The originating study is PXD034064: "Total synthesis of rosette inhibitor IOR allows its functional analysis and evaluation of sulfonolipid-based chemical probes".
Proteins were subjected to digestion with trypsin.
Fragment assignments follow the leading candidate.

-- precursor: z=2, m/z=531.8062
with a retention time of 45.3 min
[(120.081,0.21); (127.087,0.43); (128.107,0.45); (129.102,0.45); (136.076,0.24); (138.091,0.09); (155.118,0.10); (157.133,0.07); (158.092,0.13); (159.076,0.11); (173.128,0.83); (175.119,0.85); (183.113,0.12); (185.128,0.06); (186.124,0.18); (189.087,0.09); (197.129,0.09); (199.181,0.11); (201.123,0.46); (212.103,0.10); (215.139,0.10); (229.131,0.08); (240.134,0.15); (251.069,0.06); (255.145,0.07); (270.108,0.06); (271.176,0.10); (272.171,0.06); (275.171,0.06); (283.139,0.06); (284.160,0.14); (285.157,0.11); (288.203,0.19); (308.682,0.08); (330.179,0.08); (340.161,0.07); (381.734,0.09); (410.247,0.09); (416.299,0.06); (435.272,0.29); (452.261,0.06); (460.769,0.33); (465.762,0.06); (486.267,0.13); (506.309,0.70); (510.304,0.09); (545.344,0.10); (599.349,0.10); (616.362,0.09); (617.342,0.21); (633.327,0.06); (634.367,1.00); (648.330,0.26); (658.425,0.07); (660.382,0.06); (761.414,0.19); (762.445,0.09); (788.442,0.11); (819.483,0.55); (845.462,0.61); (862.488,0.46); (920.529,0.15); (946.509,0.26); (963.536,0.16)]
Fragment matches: none
Top hit: unidentified